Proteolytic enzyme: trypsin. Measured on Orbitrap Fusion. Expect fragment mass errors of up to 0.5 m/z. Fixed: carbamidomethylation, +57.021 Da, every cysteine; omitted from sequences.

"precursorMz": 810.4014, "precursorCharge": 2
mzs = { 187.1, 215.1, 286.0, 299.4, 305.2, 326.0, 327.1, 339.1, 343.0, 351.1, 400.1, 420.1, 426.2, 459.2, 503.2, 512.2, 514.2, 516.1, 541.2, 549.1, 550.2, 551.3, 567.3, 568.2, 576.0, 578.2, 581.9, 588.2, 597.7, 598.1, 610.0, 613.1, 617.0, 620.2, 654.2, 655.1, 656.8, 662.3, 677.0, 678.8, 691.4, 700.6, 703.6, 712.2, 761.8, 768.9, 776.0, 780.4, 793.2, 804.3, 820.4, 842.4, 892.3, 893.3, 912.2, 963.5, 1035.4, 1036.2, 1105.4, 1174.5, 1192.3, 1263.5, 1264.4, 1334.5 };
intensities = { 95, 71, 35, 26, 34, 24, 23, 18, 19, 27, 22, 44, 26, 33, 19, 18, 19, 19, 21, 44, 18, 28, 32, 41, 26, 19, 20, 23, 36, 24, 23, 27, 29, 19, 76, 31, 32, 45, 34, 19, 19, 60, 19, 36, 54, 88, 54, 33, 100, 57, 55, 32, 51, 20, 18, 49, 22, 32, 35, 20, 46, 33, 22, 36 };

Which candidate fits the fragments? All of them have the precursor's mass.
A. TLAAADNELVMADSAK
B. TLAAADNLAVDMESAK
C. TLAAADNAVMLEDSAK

The answer is C, TLAAADNAVMLEDSAK. Tally of matched b and y ions: 9 for A, 8 for B and 13 for C.

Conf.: very strong
Assigned peaks: [(187.1, "a2"), (215.1, "b2"), (286.0, "b3"), (305.2, "y3"), (339.1, "b4-H2O"), (400.1, "a5"), (420.1, "y4"), (549.1, "y5"), (550.2, "y5 iso1"), (662.3, "y6"), (703.6, "y14²⁺"), (793.2, "y7"), (892.3, "y8"), (893.3, "y8 iso1"), (963.5, "y9"), (1174.5, "y11-H2O"), (1192.3, "y11"), (1263.5, "y12"), (1264.4, "y12 iso1"), (1334.5, "y13")]